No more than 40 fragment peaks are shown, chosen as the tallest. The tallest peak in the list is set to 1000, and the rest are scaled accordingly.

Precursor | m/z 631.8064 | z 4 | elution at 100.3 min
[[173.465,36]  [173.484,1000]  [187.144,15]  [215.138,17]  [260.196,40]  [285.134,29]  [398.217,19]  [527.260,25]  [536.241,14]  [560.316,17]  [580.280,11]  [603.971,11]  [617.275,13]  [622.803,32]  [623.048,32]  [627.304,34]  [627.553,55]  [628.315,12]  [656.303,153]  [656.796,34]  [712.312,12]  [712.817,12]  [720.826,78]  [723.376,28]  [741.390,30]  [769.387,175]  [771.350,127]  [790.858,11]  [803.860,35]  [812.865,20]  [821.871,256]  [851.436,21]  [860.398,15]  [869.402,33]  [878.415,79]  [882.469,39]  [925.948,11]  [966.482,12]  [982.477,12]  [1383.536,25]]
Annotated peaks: y2 (260.196); y10++ (656.796); y11++ (720.826); y12++ (771.350); y13++ (821.871); y14++ (878.415); b2 (285.134); b3 (398.217); b4 (527.260); b5 (656.303); b6 (769.387); b7 (882.469); y11-NH3++ (712.312); y13-H2O++ (812.865); y14-H2O++ (869.402); y15-H2O++ (925.948); a6 (741.390); prec-H2O++++ (627.304); prec-NH3++++ (627.553); int LT-CO (187.144); int LT (215.138); y11-NH3++ 13C (712.817)
Proposed peptide: HFLEELLTTQC(+58.01)DRFSQEEIK
Match probability: 99%
Competing matches: none
Theoretical neutral mass: 2523.1952 Da
Intensity explained: 49%
Bonds covered: 10 of 19
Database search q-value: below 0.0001
Observed mass: 2523.196 Da
Order taken from the database: H1-F2, C11-E18, I19-K20

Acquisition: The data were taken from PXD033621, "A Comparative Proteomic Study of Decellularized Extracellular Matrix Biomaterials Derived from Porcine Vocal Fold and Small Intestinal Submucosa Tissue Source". Taxonomy: Sus scrofa. Recorded for this sample: material: vocal fold; treatment: native (not decellularized). Proteins were subjected to digestion with trypsin. What were the spectra measured on? Orbitrap Fusion.